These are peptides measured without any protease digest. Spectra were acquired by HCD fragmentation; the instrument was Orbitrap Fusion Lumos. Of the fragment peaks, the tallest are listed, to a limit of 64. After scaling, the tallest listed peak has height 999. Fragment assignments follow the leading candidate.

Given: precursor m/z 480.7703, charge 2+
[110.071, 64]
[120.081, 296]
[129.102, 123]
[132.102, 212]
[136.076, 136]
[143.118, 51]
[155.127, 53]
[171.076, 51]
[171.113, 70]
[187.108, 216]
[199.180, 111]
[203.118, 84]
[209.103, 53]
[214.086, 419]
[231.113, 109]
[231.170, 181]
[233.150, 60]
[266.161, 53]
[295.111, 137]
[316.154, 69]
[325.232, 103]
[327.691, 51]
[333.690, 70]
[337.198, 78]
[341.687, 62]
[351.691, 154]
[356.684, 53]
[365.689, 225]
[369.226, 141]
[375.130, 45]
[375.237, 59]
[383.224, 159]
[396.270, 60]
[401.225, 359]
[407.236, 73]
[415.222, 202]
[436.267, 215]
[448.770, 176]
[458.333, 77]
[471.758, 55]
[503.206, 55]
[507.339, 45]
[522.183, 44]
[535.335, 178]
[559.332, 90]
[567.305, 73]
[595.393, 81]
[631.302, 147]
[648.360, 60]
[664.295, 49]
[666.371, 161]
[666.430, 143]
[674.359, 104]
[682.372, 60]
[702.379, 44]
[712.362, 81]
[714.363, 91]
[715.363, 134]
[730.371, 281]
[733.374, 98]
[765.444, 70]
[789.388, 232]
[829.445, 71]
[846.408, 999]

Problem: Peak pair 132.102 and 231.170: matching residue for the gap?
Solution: Taking the difference yields 99.068, in agreement with valine (V), residue mass 99.068.

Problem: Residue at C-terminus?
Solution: That is leucine or isoleucine (L/I).

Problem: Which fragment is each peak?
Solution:
132.102	y1 +L
231.170	y2 +V
458.333	y4 +KV
595.393	y5 +H
666.430	y6 +A
407.236	y7 2+ +M[+15.9949]
295.111	b2 +FM[+15.9949]
503.206	b4 +AH
631.302	b5 +K
316.154	b5 2+
730.371	b6 +V
365.689	b6 2+
829.445	b7 +V
415.222	b7 2+
375.237	y7-CH4SO 2+
231.113	b2-CH4SO
567.305	b5-CH4SO
666.371	b6-CH4SO
712.362	b6-H2O
356.684	b6-H2O 2+
765.444	b7-CH4SO
702.379	a6
448.770	precursor-CH4SO 2+
337.198	AHK internal
436.267	AHKV internal
110.071	immonium H
120.081	immonium F

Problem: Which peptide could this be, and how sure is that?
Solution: FM[+15.9949]AHKVVL
Confidence: 0.99